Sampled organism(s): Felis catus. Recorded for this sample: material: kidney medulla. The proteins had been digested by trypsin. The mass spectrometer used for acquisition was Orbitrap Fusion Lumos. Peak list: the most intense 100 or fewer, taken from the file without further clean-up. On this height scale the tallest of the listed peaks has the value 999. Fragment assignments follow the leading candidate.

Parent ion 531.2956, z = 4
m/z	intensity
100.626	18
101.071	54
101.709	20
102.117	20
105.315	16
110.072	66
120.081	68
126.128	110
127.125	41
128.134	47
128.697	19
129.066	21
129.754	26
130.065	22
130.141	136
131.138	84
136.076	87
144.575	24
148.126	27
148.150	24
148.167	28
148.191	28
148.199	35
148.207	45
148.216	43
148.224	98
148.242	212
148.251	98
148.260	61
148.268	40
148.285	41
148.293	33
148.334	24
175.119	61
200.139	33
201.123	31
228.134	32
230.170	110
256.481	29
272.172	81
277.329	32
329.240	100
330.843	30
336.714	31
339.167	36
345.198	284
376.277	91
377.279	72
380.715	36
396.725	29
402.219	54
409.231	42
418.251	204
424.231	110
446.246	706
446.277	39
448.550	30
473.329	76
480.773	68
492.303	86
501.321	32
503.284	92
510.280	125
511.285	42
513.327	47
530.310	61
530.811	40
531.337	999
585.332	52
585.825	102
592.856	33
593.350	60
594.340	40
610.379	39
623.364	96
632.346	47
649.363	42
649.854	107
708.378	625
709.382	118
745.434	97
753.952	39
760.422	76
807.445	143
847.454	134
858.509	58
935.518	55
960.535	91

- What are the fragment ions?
  708.378 -> b4 | 807.445 -> b5 | 130.141 -> reporter | 847.454 -> y7 | 510.280 -> y4 | 709.382 -> b4 isotope | 424.231 -> y7++ | 126.128 -> reporter | 230.170 -> cleaved tag | 649.854 -> y11-NH3++ | 585.825 -> y10-NH3++ | 329.240 -> b1 | 623.364 -> y5 | 960.535 -> y8 | 136.076 -> immonium Y | 492.303 -> b2 | 131.138 -> reporter | 272.172 -> y2 | 760.422 -> y6 | 480.773 -> y8++ | 110.072 -> immonium H | 175.119 -> y1 | 593.350 -> b3 | 101.071 -> immonium Q | 585.332 -> y10-H2O++ | 128.134 -> reporter | 649.363 -> y11-H2O++ | 409.231 -> y3 | 511.285 -> y4 isotope | 127.125 -> reporter | 594.340 -> y10++ | 380.715 -> y6++ | 200.139 -> int VQ-CO | 228.134 -> int VQ | 201.123 -> int LS

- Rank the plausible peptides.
  [TMT6plex]-VYTDVQQVLSHLTHPR, high

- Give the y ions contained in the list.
  y1, y2, y3, y4, y5, y6, y7, y8 and y10.

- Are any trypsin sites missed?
  It has none.

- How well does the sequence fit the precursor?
  Theoretical m/z 531.2956; mass error 0.0 ppm.